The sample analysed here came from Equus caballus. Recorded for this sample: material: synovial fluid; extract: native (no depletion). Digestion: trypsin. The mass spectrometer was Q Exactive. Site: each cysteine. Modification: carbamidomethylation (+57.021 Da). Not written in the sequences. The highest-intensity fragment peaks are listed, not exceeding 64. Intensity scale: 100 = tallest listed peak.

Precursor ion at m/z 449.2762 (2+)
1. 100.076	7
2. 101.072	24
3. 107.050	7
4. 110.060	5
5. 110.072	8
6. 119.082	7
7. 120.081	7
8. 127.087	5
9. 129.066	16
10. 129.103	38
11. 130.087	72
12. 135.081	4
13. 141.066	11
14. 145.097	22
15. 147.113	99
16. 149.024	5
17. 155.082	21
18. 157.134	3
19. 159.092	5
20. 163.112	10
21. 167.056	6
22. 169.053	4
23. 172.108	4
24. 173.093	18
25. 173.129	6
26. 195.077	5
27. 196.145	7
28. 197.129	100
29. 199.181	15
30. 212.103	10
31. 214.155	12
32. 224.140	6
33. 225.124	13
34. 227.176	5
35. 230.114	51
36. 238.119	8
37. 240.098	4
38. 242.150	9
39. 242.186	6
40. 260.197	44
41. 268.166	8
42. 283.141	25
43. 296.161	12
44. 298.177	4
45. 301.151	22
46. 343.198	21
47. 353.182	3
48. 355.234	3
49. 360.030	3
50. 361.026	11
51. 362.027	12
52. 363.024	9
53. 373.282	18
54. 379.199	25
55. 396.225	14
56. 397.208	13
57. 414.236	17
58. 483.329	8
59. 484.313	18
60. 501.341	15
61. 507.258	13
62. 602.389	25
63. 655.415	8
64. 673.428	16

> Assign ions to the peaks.
y1 (147.113), y2 (260.197), y3 (373.282), y4 (501.341), y5 (602.389), y6 (673.428), b2 (225.124), b3 (296.161), b4 (397.208), y1-H2O (129.103), y1-NH3 (130.087), y2-H2O (242.186), y4-H2O (483.329), y4-NH3 (484.313), y6-H2O (655.415), b4-H2O (379.199), b5-H2O (507.258), a2 (197.129), a3 (268.166), int. AT-CO (145.097), int. AT-H2O (155.082), int. AT (173.093), int. II-CO (199.181), int. TQ-H2O (212.103), int. QI-CO (214.155), int. II (227.176), int. TQ (230.114), int. QI (242.150), int. ATQ-H2O (283.141), int. ATQ (301.151), int. TQI (343.198), int. QII (355.234), int. LATQ (414.236), immonium Q (101.072)

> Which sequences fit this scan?
  (-17.03)-QLATQIIK | 99%